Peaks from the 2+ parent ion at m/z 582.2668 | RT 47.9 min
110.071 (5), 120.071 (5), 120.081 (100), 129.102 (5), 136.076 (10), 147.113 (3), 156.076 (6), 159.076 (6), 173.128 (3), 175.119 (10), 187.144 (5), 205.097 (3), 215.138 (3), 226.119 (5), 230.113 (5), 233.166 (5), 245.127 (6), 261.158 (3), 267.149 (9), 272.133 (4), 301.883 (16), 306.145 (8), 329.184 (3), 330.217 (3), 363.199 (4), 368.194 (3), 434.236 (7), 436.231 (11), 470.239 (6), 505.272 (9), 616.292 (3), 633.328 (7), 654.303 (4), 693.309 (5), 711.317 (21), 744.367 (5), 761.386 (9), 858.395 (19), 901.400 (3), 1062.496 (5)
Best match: TGFFGW[+31.9898]FNR
Estimated confidence: 90%
Monoisotopic mass: 1162.5196 Da
Explained intensity: 54%
Neutral mass: 1162.519 Da
Residues whose order the peaks leave open: F7-N8
Interpreted peaks:
mz,ion
175.119,y1
436.231,y3
654.303,y4
711.317,y5
858.395,y6
1062.496,y8
159.076,b2
306.145,b3
272.133,y2-NH3
205.097,internal GF
120.081,immonium F

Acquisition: Peptides were produced with trypsin as the protease. Spectra were acquired by HCD fragmentation; the instrument was Q Exactive.